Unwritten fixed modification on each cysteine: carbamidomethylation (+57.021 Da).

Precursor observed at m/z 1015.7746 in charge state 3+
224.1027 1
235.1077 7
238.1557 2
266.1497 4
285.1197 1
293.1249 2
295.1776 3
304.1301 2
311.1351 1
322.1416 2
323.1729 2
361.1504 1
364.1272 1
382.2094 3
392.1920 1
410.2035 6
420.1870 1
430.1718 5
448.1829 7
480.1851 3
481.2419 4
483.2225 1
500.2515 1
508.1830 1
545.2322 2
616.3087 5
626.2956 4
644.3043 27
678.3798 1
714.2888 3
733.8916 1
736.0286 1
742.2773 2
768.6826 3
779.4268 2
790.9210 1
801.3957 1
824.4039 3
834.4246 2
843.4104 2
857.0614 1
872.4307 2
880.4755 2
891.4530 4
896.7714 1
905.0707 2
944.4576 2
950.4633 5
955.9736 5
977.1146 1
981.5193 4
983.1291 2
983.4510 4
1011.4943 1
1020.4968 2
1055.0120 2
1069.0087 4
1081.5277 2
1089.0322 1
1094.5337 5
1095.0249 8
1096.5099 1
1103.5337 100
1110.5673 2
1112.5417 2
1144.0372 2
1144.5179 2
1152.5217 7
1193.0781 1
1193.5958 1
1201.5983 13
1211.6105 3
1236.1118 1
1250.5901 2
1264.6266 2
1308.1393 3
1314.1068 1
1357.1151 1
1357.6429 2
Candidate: YASGS[Phospho]PVPS[Phospho]EENSNRVTETTTTTTVTR (prob. 0.95) / YAS[Phospho]GSPVPS[Phospho]EENSNRVTETTTTTTVTR (prob. 0.05)
Mods: phosphorylation on S5 and phosphorylation on S9; Theoretical neutral mass: 3044.3013 Da; Precursor error: +0.2 ppm; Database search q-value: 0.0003; Residues whose order the peaks leave open: Y1-A2, G4-S5, P6-V7, P8-S9, R15-V16, T22-R27
Interpreted peaks under the best match: 235.11 b2; 304.13 b3-H2O; 322.14 b3; 361.15 b4-H2O; 364.13 internal S[Phospho]PV; 448.18 b5-H3PO4; 545.23 b6-H3PO4; 644.30 b7-H3PO4; 678.38 y6; 714.29 a7; 733.89 y13^2+; 742.28 b7; 779.43 y7; 790.92 y14^2+; 834.42 y15^2+; 880.48 y8; 891.45 y16^2+; 955.97 y17^2+; 981.52 y9; 983.13 precursor-H3PO4^3+; 1011.49 y18-H2O^2+; 1020.50 y18^2+; 1055.01 y19-H3PO4^2+; 1103.53 y20-H3PO4^2+; 1110.57 y10; 1152.52 y20^2+; 1193.60 y11-H2O; 1201.60 y22-H3PO4^2+; 1211.61 y11; 1250.59 y22^2+; 1357.12 y25-H3PO4^2+

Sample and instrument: Taxon: Caenorhabditis elegans. Young adult worms sonicated in PTS buffer; biotinylated proteins enriched on streptavidin agarose; reduced, alkylated, trypsin digested, detergent removed, C18 desalted. Proteins were digested with trypsin. Precursors were fragmented using HCD; instrument: Q Exactive HF.